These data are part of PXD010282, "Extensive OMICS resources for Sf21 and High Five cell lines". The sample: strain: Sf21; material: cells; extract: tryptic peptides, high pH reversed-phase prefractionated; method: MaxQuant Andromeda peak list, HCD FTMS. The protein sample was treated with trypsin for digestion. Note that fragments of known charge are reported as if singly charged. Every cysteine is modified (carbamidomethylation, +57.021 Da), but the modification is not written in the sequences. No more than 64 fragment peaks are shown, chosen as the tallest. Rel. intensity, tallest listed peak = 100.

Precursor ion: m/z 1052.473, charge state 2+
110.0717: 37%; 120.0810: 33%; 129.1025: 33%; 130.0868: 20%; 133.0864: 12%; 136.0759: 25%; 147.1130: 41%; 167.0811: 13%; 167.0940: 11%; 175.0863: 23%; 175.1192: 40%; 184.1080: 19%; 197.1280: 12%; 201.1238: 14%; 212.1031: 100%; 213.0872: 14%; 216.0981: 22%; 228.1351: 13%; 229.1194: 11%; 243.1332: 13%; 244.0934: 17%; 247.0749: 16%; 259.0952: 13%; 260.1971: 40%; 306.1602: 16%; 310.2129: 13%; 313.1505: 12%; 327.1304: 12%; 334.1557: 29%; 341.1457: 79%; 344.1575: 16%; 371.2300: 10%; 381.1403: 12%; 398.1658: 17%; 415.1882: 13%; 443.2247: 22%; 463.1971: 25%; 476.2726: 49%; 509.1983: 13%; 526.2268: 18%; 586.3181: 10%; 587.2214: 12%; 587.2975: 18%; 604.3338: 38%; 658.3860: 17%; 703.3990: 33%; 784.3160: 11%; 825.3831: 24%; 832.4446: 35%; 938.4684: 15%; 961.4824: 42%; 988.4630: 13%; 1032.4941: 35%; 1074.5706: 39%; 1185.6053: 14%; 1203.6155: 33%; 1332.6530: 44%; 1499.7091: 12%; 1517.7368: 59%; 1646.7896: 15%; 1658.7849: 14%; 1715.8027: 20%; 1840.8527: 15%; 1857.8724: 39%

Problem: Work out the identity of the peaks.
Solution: 147.11 (y1 +K) | 260.20 (y2 +L) | 476.27 (y4 +SE) | 604.33 (y5 +Q) | 703.40 (y6 +V) | 832.44 (y7 +E) | 961.48 (y8 +E) | 1074.57 (y9 +L) | 1203.62 (y10 +E) | 1332.65 (y11 +E) | 1517.74 (y13 +GQ) | 1646.79 (y14 +E) | 1857.87 (y16 +PN) | 247.07 (b2 +MD) | 587.22 (b5 +PNE) | 129.10 (y1-H2O) | 130.09 (y1-NH3) | 371.23 (y3-H2O) | 586.32 (y5-H2O) | 1185.61 (y10-H2O) | 1840.85 (y16-NH3) | 184.11 (internal PN-CO) | 201.12 (internal EV-CO) | 212.10 (internal PN) | 213.09 (internal DP) | 216.10 (internal QS) | 228.14 (internal VQ) | 229.12 (internal EV) | 243.13 (internal EL) | 244.09 (internal NE) | 259.10 (internal EE) | 327.13 (internal DPN) | 341.15 (internal PNE) | 398.17 (internal PNEG) | 526.23 (internal PNEGQ)

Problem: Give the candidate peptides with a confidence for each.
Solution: MDPNEGQEELEEVQSELK (99%)

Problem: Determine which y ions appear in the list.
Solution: y1, y2, y4, y5, y6, y7, y8, y9, y10, y11, y13, y14 and y16.

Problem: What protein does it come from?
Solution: GDT1 family protein (SFRICE_027531, A0A2H1WYB5, Spodoptera frugiperda), residues 166 to 183; number of other genes with the same peptide: 2.

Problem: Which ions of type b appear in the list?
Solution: b2 and b5.